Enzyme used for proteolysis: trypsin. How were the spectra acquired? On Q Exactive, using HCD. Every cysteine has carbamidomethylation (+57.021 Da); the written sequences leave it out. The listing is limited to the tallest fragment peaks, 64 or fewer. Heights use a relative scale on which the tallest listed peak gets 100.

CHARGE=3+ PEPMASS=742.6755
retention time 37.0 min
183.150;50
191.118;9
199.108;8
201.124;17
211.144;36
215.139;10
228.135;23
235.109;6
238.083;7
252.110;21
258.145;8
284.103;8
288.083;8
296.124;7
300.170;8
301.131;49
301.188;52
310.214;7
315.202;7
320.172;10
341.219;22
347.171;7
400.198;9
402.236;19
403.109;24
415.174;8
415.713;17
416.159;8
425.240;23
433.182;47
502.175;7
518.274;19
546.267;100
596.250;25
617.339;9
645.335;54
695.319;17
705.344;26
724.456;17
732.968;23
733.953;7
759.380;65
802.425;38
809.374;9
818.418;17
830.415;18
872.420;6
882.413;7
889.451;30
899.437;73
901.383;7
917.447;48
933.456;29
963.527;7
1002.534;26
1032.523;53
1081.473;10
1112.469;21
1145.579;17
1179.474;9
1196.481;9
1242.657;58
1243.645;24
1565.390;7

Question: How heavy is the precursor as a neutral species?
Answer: 2225.005 Da, calculated as (m/z − 1.00728) × 3.

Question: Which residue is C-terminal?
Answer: Y = tyrosine.

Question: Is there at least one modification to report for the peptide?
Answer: Modifications to report: none.

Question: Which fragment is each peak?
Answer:
546.27	b(4)
899.44	b(8)-H2O
759.38	b(6)
645.34	b(5)
917.45	b(8)
433.18	y(3)
802.43	a(7)
889.45	a(8)
596.25	y(4)
403.11	internal-DGDD
518.27	a(4)
830.42	b(7)
695.32	y(5)
415.71	b(7)++
320.17	b(2)
1081.47	y(9)
400.20	b(3)-NH3
1179.47	y(10)-NH3
617.34	a(5)
1196.48	y(10)
416.16	y(3)-NH3
288.08	internal-DGD
415.17	y(3)-H2O
296.12	y(2)

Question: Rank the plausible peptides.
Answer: RYPEVNASIDGDDVVYHNY
Confidence: 0.99

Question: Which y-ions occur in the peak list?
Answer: y2, y3, y4, y5, y9 and y10.